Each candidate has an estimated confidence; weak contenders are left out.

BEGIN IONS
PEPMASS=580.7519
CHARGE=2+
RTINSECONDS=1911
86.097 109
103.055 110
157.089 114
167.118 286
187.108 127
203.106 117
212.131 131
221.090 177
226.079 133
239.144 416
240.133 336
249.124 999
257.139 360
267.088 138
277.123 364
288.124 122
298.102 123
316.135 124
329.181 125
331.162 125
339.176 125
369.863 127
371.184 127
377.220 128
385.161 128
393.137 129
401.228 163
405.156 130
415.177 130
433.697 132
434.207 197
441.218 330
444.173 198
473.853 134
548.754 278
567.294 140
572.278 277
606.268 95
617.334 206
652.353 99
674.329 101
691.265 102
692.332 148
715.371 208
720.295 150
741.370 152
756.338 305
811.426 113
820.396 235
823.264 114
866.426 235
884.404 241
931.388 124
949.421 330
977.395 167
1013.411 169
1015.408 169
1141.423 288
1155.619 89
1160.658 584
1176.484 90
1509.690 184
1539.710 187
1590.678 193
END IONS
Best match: FEQDAEKM[Oxidation]F [secure, 98%]
Formula: C51H73N11O18S
Mass error: +3.2 ppm
Backbone bonds with an ion: 3 of 8
Neutral mass: 1159.489 Da
Order not shown by the fragments: F1-E2, D4-E6, K7-F9
Annotation: 441.218 -> y3+ | 756.338 -> y6+ | 884.404 -> y7+ | 277.123 -> b2+ | 720.295 -> b6+ | 692.332 -> y6-CH4SO+ | 820.396 -> y7-CH4SO+ | 433.697 -> y7-H2O++ | 249.124 -> a2+

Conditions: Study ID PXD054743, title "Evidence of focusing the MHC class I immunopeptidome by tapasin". This sample is of Homo sapiens origin. The sample: strain: LCL 721.220; material: B-lymphoblast cell line; genotype: HLA-B*44:02 with tapasin; extract: MHC class I immunoaffinity purified peptides, acid eluted; fraction: 6. Sample preparation did not include digestion with a protease. The experiment used TripleTOF 5600 as its mass spectrometer.